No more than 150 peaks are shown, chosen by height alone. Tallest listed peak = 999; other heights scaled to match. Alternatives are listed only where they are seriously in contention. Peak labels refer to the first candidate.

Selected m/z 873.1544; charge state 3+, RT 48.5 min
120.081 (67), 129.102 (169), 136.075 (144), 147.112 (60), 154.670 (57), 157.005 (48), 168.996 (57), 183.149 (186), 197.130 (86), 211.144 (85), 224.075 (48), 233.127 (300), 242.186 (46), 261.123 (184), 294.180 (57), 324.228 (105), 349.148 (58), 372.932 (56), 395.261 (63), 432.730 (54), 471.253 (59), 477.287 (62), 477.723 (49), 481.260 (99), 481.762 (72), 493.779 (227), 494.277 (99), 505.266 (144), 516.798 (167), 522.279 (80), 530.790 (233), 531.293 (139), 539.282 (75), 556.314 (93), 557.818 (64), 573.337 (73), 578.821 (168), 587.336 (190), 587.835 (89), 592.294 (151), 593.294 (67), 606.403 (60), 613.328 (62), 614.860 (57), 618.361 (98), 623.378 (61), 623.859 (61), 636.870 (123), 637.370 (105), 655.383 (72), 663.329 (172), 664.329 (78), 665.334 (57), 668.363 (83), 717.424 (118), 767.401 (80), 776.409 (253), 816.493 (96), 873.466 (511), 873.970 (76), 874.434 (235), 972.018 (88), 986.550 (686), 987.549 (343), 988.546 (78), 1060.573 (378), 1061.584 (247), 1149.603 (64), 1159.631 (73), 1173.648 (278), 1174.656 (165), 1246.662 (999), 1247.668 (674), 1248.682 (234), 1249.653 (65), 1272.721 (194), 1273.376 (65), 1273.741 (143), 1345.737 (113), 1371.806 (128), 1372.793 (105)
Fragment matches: 147.112: y1 +K, 505.266: y5, 592.294: y6 +S, 663.329: y7 +A, 776.409: y8 +L, 986.550: y10 +PI, 493.779: y10^2, 1149.603: y11 +Y, 1246.662: y12 +P, 1345.737: y13 +V, 242.186: b2 +IK, 556.314: b5 +AEN, 767.401: b8 +PGG, 432.730: b9^2 +P, 481.260: b10^2 +P, 1060.573: b11 +V, 530.790: b11^2, 1173.648: b12 +L, 587.336: b12^2, 1272.721: b13 +V, 636.870: b13^2, 1371.806: b14 +V, 129.102: y1-H2O, 539.282: b5-NH3, 522.279: b11-NH3^2, 578.821: b12-NH3^2, 183.149: internal PI-CO, 197.130: internal PV, 211.144: internal PI, 233.127: internal PY-CO, 261.123: internal PY, 294.180: internal PPV, 324.228: internal PIL, 655.383: internal PYPILA, 136.075: Y immonium, 481.762: b10^2+i, 494.277: y10^2+i, 531.293: b11^2+i, 587.835: b12^2+i, 593.294: y6+i, 637.370: b13^2+i, 664.329: y7+i, 665.334: y7+2i, 987.549: y10+i, 988.546: y10+2i, 1061.584: b11+i, 1174.656: b12+i, 1247.668: y12+i, 1248.682: y12+2i
Best hit: IKAENPGGPPVLVVPYPILASGETAK [high]
Modified residues: none; Elemental formula: C121H197N29O35; Calculated mass: 2616.4527 Da; Precursor mass error: -4.3 ppm; Intensity explained: 75%; Cleavages seen: 16 of 25; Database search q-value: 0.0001; Protein's organism: Homo sapiens; Measured neutral mass: 2616.441 Da; Order not shown by the fragments: I1-K2, A3-N5, P6-G8, P17-I18, G22-A25

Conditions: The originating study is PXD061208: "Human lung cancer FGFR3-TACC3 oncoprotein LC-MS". Source species: Homo sapiens. Recorded for this sample: strain: A549; material: cell lysate immunoprecipitate; genotype: FGFR3 overexpression; extract: anti-FLAG immunoprecipitation. Protease used: trypsin. Tandem mass spectra were obtained on Orbitrap Exploris 480 by means of HCD fragmentation.